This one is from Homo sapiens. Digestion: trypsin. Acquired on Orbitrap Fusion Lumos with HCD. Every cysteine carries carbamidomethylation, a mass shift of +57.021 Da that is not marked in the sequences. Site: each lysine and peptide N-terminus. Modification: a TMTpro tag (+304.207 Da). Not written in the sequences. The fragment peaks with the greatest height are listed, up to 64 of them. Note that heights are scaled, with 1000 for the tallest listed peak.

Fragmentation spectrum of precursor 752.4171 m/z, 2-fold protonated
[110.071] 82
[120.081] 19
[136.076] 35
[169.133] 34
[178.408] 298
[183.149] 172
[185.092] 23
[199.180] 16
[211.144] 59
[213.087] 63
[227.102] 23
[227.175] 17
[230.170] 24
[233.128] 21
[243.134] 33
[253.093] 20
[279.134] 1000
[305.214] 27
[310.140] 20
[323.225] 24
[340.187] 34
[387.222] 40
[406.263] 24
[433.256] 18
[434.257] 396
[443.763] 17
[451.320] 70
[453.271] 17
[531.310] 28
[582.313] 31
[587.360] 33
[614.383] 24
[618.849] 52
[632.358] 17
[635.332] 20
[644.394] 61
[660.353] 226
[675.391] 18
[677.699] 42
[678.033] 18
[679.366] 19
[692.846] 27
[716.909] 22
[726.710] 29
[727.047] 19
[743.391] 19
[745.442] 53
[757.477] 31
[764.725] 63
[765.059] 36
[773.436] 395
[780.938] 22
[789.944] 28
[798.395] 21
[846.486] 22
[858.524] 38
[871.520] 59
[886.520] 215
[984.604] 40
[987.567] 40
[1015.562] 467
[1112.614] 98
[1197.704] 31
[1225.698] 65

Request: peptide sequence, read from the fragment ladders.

The precursor, m/z 752.4171 with charge state 2+, has neutral mass 1502.820 Da.

With a proton (1.007) as the starting point, the b ladder from the N-terminus reads:
b1 434.257: +433.250 = E with the terminal +304.21
b2 531.310: +97.053 = P
b3 660.353: +129.043 = E
b4 773.436: +113.083 = L/I
b5 886.520: +113.084 = L/I
b6 1015.562: +129.042 = E
b7 1112.614: +97.052 = P
b8 1225.698: +113.084 = L/I
Remaining mass between the last b ion and MH+ - H2O: 260.12 = tentatively L/I + M(+15.99), or P + Y, order unknown

These singly charged ions give only part of the sequence: EPELLEPL(260.12 Da). Any L could be I.

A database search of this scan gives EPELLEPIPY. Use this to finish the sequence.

- PY: calculated 260.116, observed 260.12
Whole peptide: calculated 1502.819 Da, measured 1502.820.

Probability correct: 99%
Assigned peaks: 279.134 is y2, 434.257 is b1, 531.310 is b2, 660.353 is b3, 773.436 is b4, 886.520 is b5, 1015.562 is b6, 1112.614 is b7, 1225.698 is b8, 406.263 is a1, 632.358 is a3, 745.442 is a4, 858.524 is a5, 987.567 is a6, 1197.704 is a8, 183.149 is int. PI-CO, 199.180 is int. LL-CO, 211.144 is int. PI, 227.102 is int. PE, 227.175 is int. LL, 243.134 is int. EL, 340.187 is int. PEL, 453.271 is int. PELL, 582.313 is int. PELLE, 679.366 is int. PELLEP, 136.076 is immonium Y, 305.214 is cleaved tag